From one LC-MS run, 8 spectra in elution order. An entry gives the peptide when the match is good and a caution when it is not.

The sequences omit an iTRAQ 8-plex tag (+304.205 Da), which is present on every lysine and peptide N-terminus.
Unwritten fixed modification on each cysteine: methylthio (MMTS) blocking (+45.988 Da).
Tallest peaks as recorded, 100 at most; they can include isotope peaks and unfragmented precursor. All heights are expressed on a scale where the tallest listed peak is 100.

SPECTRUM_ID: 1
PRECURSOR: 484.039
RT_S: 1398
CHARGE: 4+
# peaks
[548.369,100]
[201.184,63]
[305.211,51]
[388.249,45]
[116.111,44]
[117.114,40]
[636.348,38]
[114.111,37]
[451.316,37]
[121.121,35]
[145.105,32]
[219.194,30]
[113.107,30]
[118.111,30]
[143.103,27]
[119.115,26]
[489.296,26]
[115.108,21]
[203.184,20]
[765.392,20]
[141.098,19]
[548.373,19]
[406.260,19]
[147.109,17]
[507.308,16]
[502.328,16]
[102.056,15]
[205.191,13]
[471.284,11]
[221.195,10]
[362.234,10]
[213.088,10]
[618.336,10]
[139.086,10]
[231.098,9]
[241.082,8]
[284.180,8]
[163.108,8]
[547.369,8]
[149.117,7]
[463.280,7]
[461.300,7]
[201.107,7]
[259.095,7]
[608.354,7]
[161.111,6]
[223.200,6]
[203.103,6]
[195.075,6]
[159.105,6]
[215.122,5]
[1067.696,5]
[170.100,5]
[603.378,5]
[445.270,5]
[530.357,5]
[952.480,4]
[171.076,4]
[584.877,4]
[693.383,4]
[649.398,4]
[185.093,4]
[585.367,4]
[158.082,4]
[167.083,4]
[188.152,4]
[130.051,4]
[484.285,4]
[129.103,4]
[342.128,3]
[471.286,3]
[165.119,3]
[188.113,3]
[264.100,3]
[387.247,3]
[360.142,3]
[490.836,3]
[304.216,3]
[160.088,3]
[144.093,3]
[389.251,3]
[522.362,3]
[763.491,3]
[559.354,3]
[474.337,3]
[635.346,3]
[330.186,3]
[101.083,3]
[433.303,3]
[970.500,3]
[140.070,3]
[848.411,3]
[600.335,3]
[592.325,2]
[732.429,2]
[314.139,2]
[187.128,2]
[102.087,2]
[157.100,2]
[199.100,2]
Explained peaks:
ion	m/z
y1 +K	451.316
y2 +P	548.373
y3++ +K	490.836
y4 +S	1067.696
y5++ +T	584.877
y6++ +E	649.398
b1 +T	406.260
b2 +T	507.308
b3 +E	636.348
b4 +E	765.392
b7++ +TSK	693.383
y1-H2O	433.303
y2-H2O	530.357
b2-H2O	489.296
b3-H2O	618.336
a3	608.354
imm E	102.056
whole tag	305.211
reporter ion	113.107
reporter ion	114.111
reporter ion	115.108
reporter ion	116.111
reporter ion	117.114
reporter ion	118.111
reporter ion	119.115
reporter ion	121.121
Interpretation: TTEETSKPK (prob. 0.99)
Chemical formula: C63[13C]21H145N20[15N]3O27
Theoretical neutral mass: 1932.1296 Da
Precursor neutral mass: 1932.127 Da

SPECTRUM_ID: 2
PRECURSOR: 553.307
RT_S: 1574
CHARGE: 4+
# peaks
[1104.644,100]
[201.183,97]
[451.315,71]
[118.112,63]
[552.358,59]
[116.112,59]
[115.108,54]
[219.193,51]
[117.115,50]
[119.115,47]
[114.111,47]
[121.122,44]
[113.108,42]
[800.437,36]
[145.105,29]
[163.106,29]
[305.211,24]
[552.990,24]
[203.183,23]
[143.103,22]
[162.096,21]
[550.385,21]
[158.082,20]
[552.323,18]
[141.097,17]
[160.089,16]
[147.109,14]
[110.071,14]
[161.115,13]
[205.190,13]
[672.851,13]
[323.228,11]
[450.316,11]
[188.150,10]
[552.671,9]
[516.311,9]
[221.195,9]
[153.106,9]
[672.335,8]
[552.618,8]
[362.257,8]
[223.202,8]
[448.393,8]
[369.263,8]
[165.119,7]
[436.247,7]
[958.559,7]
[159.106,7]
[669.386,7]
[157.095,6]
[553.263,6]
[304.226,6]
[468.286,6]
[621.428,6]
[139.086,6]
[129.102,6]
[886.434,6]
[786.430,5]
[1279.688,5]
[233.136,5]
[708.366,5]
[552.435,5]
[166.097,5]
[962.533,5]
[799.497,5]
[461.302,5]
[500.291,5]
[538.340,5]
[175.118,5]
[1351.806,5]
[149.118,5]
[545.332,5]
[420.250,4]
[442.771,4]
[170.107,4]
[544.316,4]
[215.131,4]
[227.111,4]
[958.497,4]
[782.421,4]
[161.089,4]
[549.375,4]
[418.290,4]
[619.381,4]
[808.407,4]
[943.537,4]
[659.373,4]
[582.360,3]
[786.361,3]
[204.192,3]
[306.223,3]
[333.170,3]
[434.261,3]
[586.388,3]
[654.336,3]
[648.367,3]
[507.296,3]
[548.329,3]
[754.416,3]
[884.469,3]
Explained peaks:
ion	m/z
y1 +K	451.315
y2 +V	550.385
y3 +A	621.428
b1++ +K	369.263
b2++ +M[Oxidation]	442.771
b3++ +D	500.291
b6++ +ETD	672.851
b7++ +A	708.366
b2-NH3++	434.261
whole tag	305.211
reporter ion	113.108
reporter ion	114.111
reporter ion	115.108
reporter ion	116.112
reporter ion	117.115
reporter ion	118.112
reporter ion	119.115
reporter ion	121.122
Interpretation: KM[Oxidation]DETDASSAVK (prob. 0.90)
Chemical formula: C72[13C]21H160N23[15N]3O32S
Theoretical neutral mass: 2209.2028 Da
Precursor neutral mass: 2209.199 Da

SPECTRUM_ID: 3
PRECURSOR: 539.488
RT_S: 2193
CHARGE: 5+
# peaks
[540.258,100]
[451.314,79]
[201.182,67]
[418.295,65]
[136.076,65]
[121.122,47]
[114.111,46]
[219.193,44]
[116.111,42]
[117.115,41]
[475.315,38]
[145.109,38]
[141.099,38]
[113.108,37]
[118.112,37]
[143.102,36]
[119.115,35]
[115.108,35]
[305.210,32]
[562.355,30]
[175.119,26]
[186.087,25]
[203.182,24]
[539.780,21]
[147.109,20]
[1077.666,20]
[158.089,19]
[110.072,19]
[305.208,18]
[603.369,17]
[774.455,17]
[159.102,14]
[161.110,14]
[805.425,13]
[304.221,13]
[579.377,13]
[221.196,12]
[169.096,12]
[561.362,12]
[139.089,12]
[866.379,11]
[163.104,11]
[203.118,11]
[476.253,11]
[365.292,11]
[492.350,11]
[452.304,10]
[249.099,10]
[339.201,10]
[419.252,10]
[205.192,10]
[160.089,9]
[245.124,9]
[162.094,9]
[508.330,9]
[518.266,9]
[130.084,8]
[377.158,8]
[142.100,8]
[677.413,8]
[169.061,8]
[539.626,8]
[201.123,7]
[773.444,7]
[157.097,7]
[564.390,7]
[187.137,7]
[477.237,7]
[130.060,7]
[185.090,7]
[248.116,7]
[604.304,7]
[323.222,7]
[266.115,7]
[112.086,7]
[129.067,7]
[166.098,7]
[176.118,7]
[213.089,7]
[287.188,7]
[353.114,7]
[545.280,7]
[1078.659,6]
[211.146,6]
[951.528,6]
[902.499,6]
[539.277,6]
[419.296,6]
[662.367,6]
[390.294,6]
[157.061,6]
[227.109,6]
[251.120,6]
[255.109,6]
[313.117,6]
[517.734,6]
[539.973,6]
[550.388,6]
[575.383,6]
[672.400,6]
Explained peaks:
ion	m/z
y1 +K	451.314
y2 +Q	579.377
b1 +L	418.295
b2 +G	475.315
b3 +Q	603.369
b5 +SD	805.425
b6 +P	902.499
y2-H2O	561.362
y2-NH3	562.355
b4-H2O	672.400
a1	390.294
a3	575.383
int(PLQ)	339.201
imm H	110.072
imm Y	136.076
whole tag	305.210
reporter ion	113.108
reporter ion	114.111
reporter ion	115.108
reporter ion	116.111
reporter ion	117.115
reporter ion	118.112
reporter ion	119.115
reporter ion	121.122
b1 isotope	419.296
Interpretation: LGQSDPAPLQHQM[Oxidation]DIYQK (prob. 0.90)
Chemical formula: C104[13C]14H189N31[15N]2O36S
Theoretical neutral mass: 2692.4104 Da
Precursor neutral mass: 2692.404 Da

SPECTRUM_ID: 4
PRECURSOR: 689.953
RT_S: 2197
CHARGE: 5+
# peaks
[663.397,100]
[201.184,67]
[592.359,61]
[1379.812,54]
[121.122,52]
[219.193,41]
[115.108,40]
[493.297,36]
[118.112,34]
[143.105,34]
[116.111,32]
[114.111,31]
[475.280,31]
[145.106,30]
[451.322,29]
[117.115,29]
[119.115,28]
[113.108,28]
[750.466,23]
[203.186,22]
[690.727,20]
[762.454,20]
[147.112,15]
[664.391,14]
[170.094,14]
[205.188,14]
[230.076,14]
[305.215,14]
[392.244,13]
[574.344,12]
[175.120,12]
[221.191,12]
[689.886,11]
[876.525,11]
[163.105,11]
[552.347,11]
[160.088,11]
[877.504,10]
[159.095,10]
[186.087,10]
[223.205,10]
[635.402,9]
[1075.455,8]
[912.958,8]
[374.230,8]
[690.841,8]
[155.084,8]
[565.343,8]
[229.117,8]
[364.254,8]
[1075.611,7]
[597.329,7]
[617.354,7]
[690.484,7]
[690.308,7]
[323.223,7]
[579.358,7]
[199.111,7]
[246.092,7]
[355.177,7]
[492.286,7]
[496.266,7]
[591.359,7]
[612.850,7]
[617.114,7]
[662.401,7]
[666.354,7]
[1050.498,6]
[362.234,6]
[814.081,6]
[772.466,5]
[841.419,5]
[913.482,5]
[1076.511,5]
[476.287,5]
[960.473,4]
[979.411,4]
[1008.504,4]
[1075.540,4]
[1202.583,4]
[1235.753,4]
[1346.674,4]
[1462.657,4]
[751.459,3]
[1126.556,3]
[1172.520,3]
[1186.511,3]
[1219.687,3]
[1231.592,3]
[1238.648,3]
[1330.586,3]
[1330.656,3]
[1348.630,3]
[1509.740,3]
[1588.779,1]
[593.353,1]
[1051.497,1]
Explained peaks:
ion	m/z
y1 +K	451.322
y4 +PTT	750.466
y13++	912.958
b1 +S	392.244
b2 +T	493.297
b3 +V	592.359
b4 +A	663.397
b5 +V	762.454
b6 +N	876.525
b17++	1050.498
b22++	1348.630
y3-H2O	635.402
b2-H2O	475.280
b3-H2O	574.344
a1	364.254
reporter ion	113.108
reporter ion	114.111
reporter ion	115.108
reporter ion	116.111
reporter ion	117.115
reporter ion	118.112
reporter ion	119.115
reporter ion	121.122
b2-H2O isotope	476.287
Interpretation: STVAVNMNDLGSQPHEDREPVDPTTK (prob. 0.90)
Chemical formula: C131[13C]14H237N41[15N]2O51S
Theoretical neutral mass: 3444.7405 Da
Precursor neutral mass: 3444.729 Da

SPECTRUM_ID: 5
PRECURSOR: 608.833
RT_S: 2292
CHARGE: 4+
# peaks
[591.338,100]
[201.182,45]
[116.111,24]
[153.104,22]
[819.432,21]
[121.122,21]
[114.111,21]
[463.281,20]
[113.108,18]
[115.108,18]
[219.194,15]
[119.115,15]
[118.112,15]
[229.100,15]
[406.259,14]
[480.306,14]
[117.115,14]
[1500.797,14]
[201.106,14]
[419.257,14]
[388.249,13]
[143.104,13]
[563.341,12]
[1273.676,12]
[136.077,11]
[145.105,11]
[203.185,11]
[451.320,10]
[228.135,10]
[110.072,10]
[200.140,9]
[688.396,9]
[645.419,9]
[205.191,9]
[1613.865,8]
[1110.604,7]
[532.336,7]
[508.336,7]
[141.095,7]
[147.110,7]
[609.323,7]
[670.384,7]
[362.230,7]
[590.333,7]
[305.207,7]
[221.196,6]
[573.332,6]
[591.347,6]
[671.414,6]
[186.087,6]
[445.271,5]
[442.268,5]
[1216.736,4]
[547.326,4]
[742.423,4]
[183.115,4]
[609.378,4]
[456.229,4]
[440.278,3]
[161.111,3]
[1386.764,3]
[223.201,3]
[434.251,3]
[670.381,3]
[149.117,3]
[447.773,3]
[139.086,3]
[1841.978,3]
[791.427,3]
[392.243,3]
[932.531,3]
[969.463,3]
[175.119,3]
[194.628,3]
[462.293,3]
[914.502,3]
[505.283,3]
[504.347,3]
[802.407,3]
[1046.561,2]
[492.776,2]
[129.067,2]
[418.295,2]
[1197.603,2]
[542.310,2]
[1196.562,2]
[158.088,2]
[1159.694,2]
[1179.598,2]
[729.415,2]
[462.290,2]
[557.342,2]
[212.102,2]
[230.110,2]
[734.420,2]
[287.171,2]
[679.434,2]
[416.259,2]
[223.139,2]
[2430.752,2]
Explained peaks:
ion	m/z
y1 +K	451.320
y2 +G	508.336
y5++ +RET	447.773
y6++ +D	505.283
y7 +T	1110.604
y8 +Y	1273.676
y9 +L	1386.764
y10 +N	1500.797
y11 +I	1613.865
y13 +PM	1841.978
b1 +T	406.259
b2 +G	463.281
b3 +Q	591.338
b4 +P	688.396
b5 +M	819.432
b6 +I	932.531
b7 +N	1046.561
b2-H2O	445.271
b3-H2O	573.332
b4-H2O	670.384
b5-NH3	802.407
b6-H2O	914.502
a3	563.341
int(GQ)	186.087
int(IN-CO)	200.140
int(PM-CO)	201.106
int(IN)	228.135
int(PM)	229.100
int(PMIN)	456.229
imm Y	136.077
reporter ion	113.108
reporter ion	114.111
reporter ion	115.108
reporter ion	116.111
reporter ion	117.115
reporter ion	118.112
reporter ion	119.115
reporter ion	121.122
Interpretation: TGQPMINLYTDRETGK (prob. 0.99)
Chemical formula: C91[13C]14H174N28[15N]2O33S
Theoretical neutral mass: 2431.2991 Da
Precursor neutral mass: 2431.303 Da

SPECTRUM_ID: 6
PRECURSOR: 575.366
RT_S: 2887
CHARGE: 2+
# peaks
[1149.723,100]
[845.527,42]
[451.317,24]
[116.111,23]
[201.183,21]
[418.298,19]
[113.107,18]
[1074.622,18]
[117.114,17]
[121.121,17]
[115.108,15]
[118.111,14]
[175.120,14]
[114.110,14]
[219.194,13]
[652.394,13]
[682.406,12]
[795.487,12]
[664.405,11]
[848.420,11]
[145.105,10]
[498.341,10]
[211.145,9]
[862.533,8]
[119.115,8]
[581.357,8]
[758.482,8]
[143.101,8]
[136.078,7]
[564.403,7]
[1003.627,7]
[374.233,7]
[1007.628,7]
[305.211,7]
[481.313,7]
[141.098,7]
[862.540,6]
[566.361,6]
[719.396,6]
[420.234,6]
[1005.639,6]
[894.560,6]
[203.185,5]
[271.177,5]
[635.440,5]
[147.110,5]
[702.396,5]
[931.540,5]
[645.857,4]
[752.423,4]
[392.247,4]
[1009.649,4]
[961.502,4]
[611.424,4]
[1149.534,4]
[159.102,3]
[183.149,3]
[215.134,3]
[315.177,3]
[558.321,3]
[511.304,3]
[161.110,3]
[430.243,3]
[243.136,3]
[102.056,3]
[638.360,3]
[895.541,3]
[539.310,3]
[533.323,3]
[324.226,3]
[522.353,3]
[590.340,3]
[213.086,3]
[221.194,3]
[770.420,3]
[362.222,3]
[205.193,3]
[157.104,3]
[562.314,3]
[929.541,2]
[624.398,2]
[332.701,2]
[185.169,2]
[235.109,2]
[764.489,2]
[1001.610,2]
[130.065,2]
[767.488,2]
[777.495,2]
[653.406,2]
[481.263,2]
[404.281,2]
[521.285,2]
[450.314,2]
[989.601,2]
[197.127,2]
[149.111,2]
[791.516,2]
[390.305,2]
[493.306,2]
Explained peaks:
ion	m/z
y1 +R	175.120
y4 +PLI	498.341
y5 +L	611.424
y6 +F	758.482
b1 +S	392.247
b2 +F	539.310
b3 +L	652.394
b5 +PL	862.533
y2-NH3	271.177
y4-NH3	481.313
a3	624.398
precursor-H2O++	566.361
precursor	1149.723
whole tag	305.211
reporter ion	113.107
reporter ion	114.110
reporter ion	115.108
reporter ion	116.111
reporter ion	117.114
reporter ion	118.111
reporter ion	119.115
reporter ion	121.121
Interpretation: SFLPLIR (prob. 0.30); else SFIPLLR (prob. 0.30); else SFLPILR (prob. 0.30)
Leucine and isoleucine cannot be told apart here.
Precursor neutral mass: 1148.717 Da

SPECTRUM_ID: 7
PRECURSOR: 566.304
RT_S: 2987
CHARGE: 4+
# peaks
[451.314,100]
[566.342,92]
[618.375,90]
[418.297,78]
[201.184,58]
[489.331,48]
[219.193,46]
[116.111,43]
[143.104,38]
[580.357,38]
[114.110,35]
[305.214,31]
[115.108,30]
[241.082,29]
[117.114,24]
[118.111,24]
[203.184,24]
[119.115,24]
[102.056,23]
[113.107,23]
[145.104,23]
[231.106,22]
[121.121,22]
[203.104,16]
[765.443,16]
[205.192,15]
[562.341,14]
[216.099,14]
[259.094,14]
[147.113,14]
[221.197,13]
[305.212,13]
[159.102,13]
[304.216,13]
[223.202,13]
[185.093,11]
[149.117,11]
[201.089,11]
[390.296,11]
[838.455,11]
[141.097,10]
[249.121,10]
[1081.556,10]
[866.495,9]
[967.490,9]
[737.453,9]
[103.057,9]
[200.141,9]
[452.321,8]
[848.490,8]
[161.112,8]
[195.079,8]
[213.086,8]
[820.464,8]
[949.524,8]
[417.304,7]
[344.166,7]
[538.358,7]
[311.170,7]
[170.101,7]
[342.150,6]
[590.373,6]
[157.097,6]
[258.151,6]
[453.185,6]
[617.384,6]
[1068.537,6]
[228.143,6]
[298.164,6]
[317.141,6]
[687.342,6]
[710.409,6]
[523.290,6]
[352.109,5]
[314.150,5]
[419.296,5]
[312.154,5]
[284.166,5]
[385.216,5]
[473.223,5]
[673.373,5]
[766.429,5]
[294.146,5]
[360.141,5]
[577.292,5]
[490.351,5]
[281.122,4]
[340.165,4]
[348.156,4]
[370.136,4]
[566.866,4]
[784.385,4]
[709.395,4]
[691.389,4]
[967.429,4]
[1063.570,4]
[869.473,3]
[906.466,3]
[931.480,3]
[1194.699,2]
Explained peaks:
ion	m/z
y1 +K	451.314
y2 +E	580.357
y3 +E	709.395
y4 +E	838.455
y5 +E	967.490
y6 +T	1068.537
b1 +I	418.297
b2 +A	489.331
b3 +E	618.375
b4 +F	765.443
b5 +T	866.495
y2-H2O	562.341
y3-H2O	691.389
b5-H2O	848.490
b6-H2O	949.524
b7-H2O	1063.570
a1	390.296
a3	590.373
a4	737.453
int(AEF)	348.156
int(TEE)	360.141
int(LTEE)	473.223
imm E	102.056
whole tag	305.212
reporter ion	113.107
reporter ion	114.110
reporter ion	115.108
reporter ion	116.111
reporter ion	117.114
reporter ion	118.111
reporter ion	119.115
reporter ion	121.121
b1 isotope	419.296
y1 isotope	452.321
Interpretation: IAEFTTNLTEEEEK (prob. 0.99)
Chemical formula: C85[13C]14H160N22[15N]2O35
Theoretical neutral mass: 2261.1888 Da
Precursor neutral mass: 2261.187 Da

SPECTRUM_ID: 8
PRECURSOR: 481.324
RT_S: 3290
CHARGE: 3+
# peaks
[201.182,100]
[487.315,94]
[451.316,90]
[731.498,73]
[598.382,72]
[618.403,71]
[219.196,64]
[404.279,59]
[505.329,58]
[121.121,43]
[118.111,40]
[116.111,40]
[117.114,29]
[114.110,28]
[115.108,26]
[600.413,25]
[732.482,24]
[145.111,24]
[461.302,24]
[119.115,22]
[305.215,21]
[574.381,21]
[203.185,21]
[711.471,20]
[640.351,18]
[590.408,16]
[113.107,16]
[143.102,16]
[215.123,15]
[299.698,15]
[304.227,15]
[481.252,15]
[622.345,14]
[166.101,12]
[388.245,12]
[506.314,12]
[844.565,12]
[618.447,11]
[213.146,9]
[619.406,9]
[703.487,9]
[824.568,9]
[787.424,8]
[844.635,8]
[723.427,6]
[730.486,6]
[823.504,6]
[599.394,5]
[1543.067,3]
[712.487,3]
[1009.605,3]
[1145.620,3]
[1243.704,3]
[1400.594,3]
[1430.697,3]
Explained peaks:
ion	m/z
y1 +K	451.316
y2 +F	598.382
y2++	299.698
y3 +L	711.471
y4 +L	824.568
b1 +V	404.279
b2 +T	505.329
b3 +L	618.403
b4 +L	731.498
b5 +L	844.565
b2-H2O	487.315
b3-H2O	600.413
a3	590.408
reporter ion	113.107
reporter ion	114.110
reporter ion	115.108
reporter ion	116.111
reporter ion	117.114
reporter ion	118.111
reporter ion	119.115
reporter ion	121.121
b3 isotope	619.406
Interpretation: VTLLLFK (prob. 0.50); else VTLIIFK (prob. 0.50)
Leucine and isoleucine cannot be told apart here.
Precursor neutral mass: 1440.950 Da

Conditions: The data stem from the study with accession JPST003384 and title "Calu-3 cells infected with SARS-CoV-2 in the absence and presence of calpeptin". Organism of origin: Homo sapiens. Experimental condition: strain: Calu-3; material: cells. The protease used was trypsin. Source instrument: TripleTOF 5600.